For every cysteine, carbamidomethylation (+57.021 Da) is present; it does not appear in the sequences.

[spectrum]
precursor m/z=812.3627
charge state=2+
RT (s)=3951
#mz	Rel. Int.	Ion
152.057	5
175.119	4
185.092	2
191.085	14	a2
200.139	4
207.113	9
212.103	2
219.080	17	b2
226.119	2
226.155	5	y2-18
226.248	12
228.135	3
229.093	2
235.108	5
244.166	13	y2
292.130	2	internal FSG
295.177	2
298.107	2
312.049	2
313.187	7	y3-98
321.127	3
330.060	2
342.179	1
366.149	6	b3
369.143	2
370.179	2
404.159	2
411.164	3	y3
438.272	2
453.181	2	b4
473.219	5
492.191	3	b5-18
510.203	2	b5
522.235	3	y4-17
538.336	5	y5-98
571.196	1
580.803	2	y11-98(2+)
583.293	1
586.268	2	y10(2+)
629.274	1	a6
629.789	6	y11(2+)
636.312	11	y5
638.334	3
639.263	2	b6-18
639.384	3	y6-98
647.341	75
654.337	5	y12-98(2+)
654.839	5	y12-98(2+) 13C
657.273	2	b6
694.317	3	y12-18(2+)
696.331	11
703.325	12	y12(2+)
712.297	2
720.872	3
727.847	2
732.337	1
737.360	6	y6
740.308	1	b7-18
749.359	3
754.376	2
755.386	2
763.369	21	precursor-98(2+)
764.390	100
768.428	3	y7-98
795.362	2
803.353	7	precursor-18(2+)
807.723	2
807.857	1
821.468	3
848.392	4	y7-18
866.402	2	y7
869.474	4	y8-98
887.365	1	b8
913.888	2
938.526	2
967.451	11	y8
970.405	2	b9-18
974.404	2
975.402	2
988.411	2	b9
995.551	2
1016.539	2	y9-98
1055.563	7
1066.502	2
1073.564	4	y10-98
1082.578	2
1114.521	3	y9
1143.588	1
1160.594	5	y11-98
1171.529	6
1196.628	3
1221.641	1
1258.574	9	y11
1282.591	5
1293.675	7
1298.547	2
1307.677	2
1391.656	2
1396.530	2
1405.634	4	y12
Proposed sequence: SMFSGFTETPKS(ph)PK
Confidence in the match: 99%
Other candidates: none close
Calculated mass: 1622.7052 Da; Precursor error: +3.5 ppm; Explained intensity: 40%; Bond coverage: 10 of 13; Measured neutral mass: 1622.711 Da; Stretches of unproven order: S1-M2, P10-K11, P13-K14

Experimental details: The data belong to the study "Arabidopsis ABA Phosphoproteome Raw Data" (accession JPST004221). The biological source of the sample is Arabidopsis thaliana. Conditions of this sample: strain: Col-0; genotype: wild type; material: shoot; treatment: abscisic acid (ABA); dose: 50 µM; time: 90 min; extract: phosphopeptide enrichment (HAMMOC). The digestion used trypsin. MS instrument: Q Exactive | fragmentation: HCD.